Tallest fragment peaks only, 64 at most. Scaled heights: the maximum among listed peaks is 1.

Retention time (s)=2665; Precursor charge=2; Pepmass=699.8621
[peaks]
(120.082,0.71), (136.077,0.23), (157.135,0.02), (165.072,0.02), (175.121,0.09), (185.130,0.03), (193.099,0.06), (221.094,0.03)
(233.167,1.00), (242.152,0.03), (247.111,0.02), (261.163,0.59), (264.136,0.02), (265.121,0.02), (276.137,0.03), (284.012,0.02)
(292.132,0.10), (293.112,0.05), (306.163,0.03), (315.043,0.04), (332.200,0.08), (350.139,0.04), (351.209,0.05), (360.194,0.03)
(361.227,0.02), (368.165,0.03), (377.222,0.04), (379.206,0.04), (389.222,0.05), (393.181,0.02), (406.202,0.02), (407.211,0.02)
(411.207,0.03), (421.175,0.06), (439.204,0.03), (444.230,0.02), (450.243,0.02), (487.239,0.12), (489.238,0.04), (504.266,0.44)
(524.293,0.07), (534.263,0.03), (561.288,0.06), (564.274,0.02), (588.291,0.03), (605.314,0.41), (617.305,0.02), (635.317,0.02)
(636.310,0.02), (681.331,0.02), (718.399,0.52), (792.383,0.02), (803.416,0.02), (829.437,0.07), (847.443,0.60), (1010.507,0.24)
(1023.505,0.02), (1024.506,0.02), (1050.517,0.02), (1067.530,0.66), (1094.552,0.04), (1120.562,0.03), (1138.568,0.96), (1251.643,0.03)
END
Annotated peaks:
175.121: y(1) +R
306.163: y(2) +M
407.211: y(3) +T
504.266: y(4) +P
605.314: y(5) +T
718.399: y(6) +L
847.443: y(7) +E
1010.507: y(8) +Y
1067.530: y(9) +G
1138.568: y(10) +A
1251.643: y(11) +L
261.163: b(2) +FL
332.200: b(3) +A
389.222: b(4) +G
681.331: b(6) +YE
487.239: y(4)-NH3
588.291: y(5)-NH3
829.437: y(7)-H2O
1120.562: y(10)-H2O
233.167: a(2)
361.227: a(4)
157.135: int. LA-CO
185.130: int. LA
193.099: int. GY-CO
221.094: int. GY
242.152: int. LAG
292.132: int. AGY
350.139: int. GYE
406.202: int. YEL
421.175: int. AGYE
120.082: immonium F
136.077: immonium Y
Best match: FLAGYELTPTMR [very strong, 99%]
Formula: C64H99N15O18S
Calculated mass: 1397.7013 Da
Precursor error: +5.9 ppm
Matched intensity: 89%
Bond coverage: 11 of 11
Protein match: Vacuolar protein sorting-associated protein 26B (VPS26B, Q4G0F5)
Residues: 249-260

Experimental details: Organism(s): Homo sapiens. The data were collected using HCD fragmentation.